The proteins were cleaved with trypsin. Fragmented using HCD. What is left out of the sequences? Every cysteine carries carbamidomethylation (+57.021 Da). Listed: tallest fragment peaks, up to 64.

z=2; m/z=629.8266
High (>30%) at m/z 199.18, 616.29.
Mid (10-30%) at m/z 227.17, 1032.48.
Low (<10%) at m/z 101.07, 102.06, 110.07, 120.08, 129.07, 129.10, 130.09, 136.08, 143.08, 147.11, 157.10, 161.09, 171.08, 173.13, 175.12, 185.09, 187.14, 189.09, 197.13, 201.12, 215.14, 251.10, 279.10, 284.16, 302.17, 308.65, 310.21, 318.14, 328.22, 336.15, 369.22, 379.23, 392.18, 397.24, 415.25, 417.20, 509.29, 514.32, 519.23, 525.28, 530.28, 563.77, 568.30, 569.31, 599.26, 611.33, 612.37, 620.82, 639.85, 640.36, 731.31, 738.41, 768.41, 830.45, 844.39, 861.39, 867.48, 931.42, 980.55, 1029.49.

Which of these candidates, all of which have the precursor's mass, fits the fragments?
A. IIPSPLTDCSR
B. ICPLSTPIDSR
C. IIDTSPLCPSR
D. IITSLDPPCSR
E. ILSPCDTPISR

D, which is IITSLDPPCSR. b and y ions matched: 3 for A, 1 for B, 5 for C, 11 for D and 3 for E.

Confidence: 99%
Peak assignments: y(5) 616.29, a(2) 199.18, b(2) 227.17, y(9) 1032.48, y(1) 175.12, y(5)^2 308.65, internal TSLD 417.20, internal TS 189.09, b(4)-H2O 397.24, internal ITS-H2O 284.16, y(6) 731.31, b(3) 328.22, y(8) 931.42, internal IT 215.14, y(4) 519.23, internal SL 201.12, y(5)-NH3 599.26, internal IT-CO 187.14, y(7) 844.39, internal SL-CO 173.13, internal IT-H2O 197.13, internal ITS 302.17, internal TS-CO 161.09, b(3)-H2O 310.21, p-H2O^2 620.82, internal TS-H2O 171.08, b(4) 415.25